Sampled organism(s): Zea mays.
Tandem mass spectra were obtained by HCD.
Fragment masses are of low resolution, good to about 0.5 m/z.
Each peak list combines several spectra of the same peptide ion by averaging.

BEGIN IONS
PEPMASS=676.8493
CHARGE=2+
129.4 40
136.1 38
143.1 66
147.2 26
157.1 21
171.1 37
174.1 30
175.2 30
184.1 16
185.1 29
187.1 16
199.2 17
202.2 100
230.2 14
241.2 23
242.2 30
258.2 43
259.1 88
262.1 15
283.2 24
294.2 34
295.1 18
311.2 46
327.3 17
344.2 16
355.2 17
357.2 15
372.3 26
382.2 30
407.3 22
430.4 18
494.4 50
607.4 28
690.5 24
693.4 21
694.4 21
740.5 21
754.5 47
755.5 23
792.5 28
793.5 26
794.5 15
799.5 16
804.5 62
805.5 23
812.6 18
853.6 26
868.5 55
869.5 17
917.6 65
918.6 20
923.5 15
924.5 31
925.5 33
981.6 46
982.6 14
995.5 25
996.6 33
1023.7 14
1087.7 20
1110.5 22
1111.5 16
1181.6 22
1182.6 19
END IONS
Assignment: NSGLLNM(ox)LSLM(ox)K
Probability: 99%
Mods: oxidation on M7 and oxidation on M11; Chemical formula: C56H101N15O19S2; Matched intensity: 39%; Backbone bonds with an ion: 10 of 11; Stretches of unproven order: N1-S2
What each peak is:
b_2 202.2
b_3 259.1
y_7 868.5
y_4 494.4
y_6 754.5
y_8 981.6
y_2 294.2
b_3-NH3 242.2
a_2 174.1
b_2-NH3 185.1
y_5 607.4
b_4 372.3
y_1 147.2
y_6+i 755.5
b_3-H2O 241.2
y_3 407.3
y_7+i 869.5
b_4-NH3 355.2
a_4 344.2
b_2-H2O 184.1
y_8+i 982.6